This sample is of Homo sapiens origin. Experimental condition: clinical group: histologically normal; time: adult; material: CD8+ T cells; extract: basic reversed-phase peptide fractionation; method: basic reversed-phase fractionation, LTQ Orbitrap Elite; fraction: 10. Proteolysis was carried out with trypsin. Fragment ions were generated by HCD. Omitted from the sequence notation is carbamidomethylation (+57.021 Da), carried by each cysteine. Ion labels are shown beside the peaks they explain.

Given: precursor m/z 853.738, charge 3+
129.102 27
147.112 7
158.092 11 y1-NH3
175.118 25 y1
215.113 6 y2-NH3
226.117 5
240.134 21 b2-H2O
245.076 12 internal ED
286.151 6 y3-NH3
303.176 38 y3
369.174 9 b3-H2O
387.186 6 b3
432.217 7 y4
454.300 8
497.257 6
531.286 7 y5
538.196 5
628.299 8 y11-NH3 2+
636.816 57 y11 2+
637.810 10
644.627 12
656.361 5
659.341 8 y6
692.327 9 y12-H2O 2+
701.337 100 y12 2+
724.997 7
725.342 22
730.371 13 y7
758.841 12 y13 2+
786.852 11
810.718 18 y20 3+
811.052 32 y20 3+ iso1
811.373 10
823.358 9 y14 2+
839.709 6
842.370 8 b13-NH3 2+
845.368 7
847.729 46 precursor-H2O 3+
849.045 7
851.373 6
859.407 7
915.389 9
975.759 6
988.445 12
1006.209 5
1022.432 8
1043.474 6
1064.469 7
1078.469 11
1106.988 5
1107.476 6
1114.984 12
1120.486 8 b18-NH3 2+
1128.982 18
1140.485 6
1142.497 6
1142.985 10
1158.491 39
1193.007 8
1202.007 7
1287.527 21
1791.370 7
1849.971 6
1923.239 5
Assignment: EKEIEREEDEQREEAQVEAGR - 99%
Mods: none
Monoisotopic mass: 2558.1845 Da
Cleavages seen: 12 of 20
Source protein: Rho GTPase-activating protein 30 (ARHGAP30, Q7Z6I6)
Species: Homo sapiens
Precursor neutral mass: 2558.192 Da
Residues the ladder does not order: K2-E3, I4-E7, Q11-E14, A19-G20